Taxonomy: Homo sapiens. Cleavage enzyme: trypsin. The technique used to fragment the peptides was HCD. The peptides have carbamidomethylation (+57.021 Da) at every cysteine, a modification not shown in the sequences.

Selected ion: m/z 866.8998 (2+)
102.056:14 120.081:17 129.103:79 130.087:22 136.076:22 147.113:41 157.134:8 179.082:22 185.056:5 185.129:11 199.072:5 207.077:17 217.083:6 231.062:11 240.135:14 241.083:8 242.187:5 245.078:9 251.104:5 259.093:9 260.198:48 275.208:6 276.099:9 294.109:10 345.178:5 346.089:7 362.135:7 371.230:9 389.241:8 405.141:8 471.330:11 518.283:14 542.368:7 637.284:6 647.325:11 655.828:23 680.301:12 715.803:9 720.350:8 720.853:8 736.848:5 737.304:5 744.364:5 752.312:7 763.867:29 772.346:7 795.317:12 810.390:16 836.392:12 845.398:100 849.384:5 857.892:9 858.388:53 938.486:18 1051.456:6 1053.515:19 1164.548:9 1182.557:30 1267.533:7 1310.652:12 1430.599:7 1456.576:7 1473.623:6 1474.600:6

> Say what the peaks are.
147.113: y1, 260.198: y2, 389.241: y3, 518.283: y4, 647.325: y5, 810.390: y6, 938.486: y7, 1053.515: y8, 1182.557: y9, 1310.652: y10, 655.828: y10++, 720.350: y11++, 763.867: y12++, 207.077: b1, 294.109: b2, 795.317: b6, 737.304: b11++, 129.103: y1-H2O, 130.087: y1-NH3, 242.187: y2-H2O, 371.230: y3-H2O, 1164.548: y9-H2O, 276.099: b2-H2O, 405.141: b3-H2O, 1456.576: b11-NH3, 179.082: a1, 857.892: prec-H2O++, 858.388: prec-NH3++, 199.072: int SE-H2O, 217.083: int SE, 241.083: int EE-H2O, 245.078: int ED, 259.093: int EE, 345.178: int SEK, 102.056: imm. E, 136.076: imm. Y, 720.853: y11++ 13C

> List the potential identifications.
(+43.01)-YSEKEDKYEEEIK
Conf.: 0.99

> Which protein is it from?
Tropomyosin alpha-4 chain (TPM4, P67936), residues 178 to 190.

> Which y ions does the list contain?
y1, y2, y3, y4, y5, y6, y7, y8, y9, y10, y11 and y12.